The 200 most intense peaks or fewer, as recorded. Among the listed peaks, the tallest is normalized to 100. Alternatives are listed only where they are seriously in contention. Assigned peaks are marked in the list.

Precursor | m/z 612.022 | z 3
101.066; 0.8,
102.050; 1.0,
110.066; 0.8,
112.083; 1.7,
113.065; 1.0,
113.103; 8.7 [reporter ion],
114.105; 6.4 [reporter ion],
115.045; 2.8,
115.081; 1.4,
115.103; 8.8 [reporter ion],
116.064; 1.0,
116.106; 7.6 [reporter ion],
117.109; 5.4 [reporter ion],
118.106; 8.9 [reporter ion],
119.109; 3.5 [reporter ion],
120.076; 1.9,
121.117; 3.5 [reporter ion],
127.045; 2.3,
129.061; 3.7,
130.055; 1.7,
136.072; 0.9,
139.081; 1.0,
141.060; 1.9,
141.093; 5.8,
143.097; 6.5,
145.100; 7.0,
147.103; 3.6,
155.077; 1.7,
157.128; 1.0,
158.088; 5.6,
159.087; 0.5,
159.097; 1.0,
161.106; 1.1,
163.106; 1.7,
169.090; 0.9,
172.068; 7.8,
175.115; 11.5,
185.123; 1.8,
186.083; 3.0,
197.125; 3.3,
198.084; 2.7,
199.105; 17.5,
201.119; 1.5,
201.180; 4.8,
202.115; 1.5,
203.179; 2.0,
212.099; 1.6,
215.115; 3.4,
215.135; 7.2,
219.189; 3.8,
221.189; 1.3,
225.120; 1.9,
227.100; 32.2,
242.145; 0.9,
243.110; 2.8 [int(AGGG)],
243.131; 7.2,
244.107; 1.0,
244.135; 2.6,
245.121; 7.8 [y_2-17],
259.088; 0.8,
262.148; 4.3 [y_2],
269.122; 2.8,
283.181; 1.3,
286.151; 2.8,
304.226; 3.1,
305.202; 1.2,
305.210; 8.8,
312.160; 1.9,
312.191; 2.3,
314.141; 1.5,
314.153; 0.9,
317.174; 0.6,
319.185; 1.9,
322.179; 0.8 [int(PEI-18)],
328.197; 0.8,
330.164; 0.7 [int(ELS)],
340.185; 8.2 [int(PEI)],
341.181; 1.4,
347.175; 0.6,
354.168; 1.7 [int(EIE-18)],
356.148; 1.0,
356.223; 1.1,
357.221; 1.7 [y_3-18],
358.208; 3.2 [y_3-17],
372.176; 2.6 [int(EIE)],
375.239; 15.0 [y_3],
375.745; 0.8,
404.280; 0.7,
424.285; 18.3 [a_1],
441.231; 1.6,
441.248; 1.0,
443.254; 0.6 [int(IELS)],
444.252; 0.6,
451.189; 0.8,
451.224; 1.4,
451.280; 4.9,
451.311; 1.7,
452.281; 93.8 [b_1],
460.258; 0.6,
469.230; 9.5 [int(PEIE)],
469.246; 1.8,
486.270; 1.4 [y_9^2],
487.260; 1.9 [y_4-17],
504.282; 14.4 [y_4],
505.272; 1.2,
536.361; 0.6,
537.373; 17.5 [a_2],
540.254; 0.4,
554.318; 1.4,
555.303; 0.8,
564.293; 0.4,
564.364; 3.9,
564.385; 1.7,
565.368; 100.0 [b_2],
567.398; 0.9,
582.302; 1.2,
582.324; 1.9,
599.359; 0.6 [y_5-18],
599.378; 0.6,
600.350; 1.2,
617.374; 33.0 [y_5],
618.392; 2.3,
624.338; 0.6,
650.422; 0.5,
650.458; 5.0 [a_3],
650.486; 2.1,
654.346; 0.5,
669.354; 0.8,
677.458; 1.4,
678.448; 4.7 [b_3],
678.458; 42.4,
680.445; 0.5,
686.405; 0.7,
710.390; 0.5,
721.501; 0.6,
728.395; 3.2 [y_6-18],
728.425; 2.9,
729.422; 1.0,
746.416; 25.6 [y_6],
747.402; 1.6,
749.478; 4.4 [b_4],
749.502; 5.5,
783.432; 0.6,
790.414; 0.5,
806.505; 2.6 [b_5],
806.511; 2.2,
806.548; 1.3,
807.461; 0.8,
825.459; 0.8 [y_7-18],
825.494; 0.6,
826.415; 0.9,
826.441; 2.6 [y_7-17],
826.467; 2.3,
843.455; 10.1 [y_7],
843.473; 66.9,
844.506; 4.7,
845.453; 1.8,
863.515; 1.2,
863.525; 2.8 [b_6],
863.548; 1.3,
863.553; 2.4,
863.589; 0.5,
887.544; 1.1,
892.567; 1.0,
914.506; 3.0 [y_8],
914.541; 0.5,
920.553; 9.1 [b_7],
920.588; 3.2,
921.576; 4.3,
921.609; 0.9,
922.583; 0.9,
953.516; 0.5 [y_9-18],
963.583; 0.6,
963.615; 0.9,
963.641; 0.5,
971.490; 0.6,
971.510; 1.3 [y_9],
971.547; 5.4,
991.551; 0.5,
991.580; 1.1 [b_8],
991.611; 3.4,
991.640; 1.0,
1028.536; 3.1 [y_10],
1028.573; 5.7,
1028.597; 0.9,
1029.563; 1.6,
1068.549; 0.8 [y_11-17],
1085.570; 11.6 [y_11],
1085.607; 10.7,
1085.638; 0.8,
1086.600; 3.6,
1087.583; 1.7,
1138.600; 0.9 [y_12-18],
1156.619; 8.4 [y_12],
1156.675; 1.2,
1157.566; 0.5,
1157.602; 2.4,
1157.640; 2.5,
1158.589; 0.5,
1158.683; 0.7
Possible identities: {"[+304.2054]-FLIAGGGAPEIELSR": 0.99}
Molecular formula: C76[13C]7H136N21[15N]O24; Calculated mass: 1833.0303 Da; Backbone bonds with an ion: 13 of 14; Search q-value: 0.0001; Neutral mass: 1833.044 Da; Stretches of unproven order: S14-R15

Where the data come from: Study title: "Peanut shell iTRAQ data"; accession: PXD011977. Sample origin: Arachis hypogaea. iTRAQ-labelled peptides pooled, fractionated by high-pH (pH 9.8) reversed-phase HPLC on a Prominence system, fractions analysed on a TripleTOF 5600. Recorded for this sample: run type: fraction series; material: shell; extract: high-pH reversed-phase peptide fraction; itraq channels: mixed treatment conditions. Protein digestion was performed with trypsin. The spectra were recorded on TripleTOF 5600.